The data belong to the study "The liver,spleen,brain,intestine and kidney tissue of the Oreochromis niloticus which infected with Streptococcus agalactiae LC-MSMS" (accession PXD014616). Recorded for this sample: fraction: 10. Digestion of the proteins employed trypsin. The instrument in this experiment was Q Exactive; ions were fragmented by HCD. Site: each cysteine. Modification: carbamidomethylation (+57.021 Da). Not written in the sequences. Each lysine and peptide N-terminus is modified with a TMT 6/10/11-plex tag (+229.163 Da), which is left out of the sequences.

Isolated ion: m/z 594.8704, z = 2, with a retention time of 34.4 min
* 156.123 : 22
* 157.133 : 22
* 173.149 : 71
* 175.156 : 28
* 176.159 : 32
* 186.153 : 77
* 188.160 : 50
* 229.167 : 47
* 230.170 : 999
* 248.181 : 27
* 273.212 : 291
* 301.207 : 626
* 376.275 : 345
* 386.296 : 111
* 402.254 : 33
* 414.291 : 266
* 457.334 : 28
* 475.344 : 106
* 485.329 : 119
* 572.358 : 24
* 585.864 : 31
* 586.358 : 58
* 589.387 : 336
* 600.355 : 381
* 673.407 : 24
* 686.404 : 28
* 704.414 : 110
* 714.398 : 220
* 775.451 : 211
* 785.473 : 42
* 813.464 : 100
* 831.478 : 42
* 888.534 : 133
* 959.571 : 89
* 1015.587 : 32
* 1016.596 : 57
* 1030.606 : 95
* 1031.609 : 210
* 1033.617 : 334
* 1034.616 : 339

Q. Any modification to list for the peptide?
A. No reportable modification.

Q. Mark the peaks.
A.
376.275  y1 +K
475.344  y2 +V
589.387  y3 +N
704.414  y4 +D
775.451  y5 +A
888.534  y6 +I
301.207  b1 +A
414.291  b2 +I
485.329  b3 +A
600.355  b4 +D
714.398  b5 +N
813.464  b6 +V
572.358  y3-NH3
686.404  y4-H2O
273.212  a1
386.296  a2
457.334  a3
785.473  a6
585.864  parent-H2O++
586.358  parent-NH3++
230.170  cleaved tag

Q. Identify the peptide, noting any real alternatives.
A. AIADNVK
Confidence in the match: almost certain

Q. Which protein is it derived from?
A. Triosephosphate isomerase (TPI1, A0A669FC11), residues 148 to 154.